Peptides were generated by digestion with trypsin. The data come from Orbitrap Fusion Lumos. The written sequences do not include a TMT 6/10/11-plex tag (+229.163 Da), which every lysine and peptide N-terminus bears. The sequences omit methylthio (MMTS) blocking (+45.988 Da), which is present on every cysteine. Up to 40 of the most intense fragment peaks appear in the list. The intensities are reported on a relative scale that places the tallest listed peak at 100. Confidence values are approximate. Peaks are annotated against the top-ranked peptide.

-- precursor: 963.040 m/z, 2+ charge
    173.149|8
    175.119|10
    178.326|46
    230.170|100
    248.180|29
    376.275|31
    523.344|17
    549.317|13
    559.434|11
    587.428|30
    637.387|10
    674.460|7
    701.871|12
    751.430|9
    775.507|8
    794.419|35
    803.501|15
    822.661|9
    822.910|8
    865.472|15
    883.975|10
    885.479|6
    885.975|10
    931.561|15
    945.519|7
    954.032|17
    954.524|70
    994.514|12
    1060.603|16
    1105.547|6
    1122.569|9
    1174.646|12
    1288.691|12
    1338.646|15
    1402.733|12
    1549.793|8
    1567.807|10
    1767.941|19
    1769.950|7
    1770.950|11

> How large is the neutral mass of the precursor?
Neutral mass = 2 × (m/z − 1.00728) = 1924.065 Da.

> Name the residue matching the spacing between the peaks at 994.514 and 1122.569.
Gap: 128.055 | Match: glutamine (Q) | Residue mass: 128.059

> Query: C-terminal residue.
Lysine, K.

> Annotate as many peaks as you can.
230.170,tag ion
376.275,y1
523.344,y2
559.434,a1
587.428,b1
637.387,y3
674.460,b2
701.871,b8(2+)
751.430,y4
775.507,a3
803.501,b3
865.472,y5
931.561,b4
954.032,precursor-H2O(2+)
954.524,precursor-NH3(2+)
994.514,y6
1060.603,b5
1105.547,y7-NH3
1122.569,y7
1174.646,b6
1288.691,b7
1338.646,y9
1402.733,b8
1549.793,b9

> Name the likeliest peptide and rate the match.
KSEQENNNFK (0.99)

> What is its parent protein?
Microtubule-associated protein (Map4, A0A0G2JFH2), residues 782 to 791.

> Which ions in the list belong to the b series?
b1, b2, b3, b4, b5, b6, b7, b8 and b9.

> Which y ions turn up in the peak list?
y1, y2, y3, y4, y5, y6, y7 and y9.